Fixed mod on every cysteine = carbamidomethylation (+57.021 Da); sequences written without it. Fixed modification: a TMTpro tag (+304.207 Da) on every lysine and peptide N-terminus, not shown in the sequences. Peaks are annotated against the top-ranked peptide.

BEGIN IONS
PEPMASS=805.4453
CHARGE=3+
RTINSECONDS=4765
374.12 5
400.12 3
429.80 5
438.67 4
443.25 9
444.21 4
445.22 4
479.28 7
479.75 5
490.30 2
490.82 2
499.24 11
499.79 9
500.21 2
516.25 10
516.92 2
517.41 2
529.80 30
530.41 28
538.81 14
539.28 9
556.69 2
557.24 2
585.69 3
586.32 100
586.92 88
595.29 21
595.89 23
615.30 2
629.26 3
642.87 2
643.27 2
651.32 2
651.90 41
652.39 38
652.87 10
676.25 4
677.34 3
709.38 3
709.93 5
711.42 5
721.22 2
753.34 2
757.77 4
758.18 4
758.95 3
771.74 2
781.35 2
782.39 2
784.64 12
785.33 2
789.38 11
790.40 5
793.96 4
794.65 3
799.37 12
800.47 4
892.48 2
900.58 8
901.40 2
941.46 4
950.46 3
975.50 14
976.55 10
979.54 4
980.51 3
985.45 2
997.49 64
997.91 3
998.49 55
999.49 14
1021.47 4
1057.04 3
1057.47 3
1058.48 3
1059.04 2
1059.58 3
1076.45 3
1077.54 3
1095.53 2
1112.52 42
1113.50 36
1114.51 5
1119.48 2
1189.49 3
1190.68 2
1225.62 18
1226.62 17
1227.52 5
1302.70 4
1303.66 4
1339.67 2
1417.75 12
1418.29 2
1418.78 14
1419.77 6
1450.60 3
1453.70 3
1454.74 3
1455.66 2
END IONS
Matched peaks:
374.12 → y3
445.22 → y4
516.25 → y5
615.30 → y6
799.37 → y8
997.49 → y10
1112.52 → y11
1225.62 → y12
676.25 → b4
789.38 → b5
975.50 → b7
1076.45 → b8
538.81 → b8^2+
595.29 → b9^2+
1302.70 → b10
651.90 → b10^2+
1417.75 → b11
709.38 → b11^2+
781.35 → y8-18
782.39 → y8-17
499.24 → y10^2+ or y5-17
790.40 → b5 M+1
800.47 → y8 M+1
976.55 → b7 M+1
1077.54 → b8 M+1
1113.50 → y11 M+1
1226.62 → y12 M+1
1303.66 → b10 M+1
Peptide: GDQALSVTILDPTPSVAAAQR (prob. 99%)
Molecular formula: C98[13C]7H177N27[15N]2O35
Monoisotopic mass: 2413.3137 Da
Precursor mass error: +0.1 ppm
Matched intensity: 38%
Backbone bonds with an ion: 12 of 20
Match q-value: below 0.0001
Source protein: Cold shock protein CspC (KY5_3628c, A0A291QAW4)
Position in protein: 56-76
Species: Streptomyces formicae
Measured neutral mass: 2413.314 Da
Order taken from the database: G1-A4, S6-V7, P12-T13, P14-S15, A19-R21

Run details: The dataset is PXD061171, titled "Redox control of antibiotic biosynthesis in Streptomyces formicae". The biological source of the sample is Streptomyces formicae. The sample: material: whole-cell biomass; medium: SFM agar; time: 5 days growth. Proteolysis was carried out with trypsin. Fragmentation by CID; spectra measured on Orbitrap Eclipse. Low-resolution MS/MS; allow 0.5 m/z on fragment masses.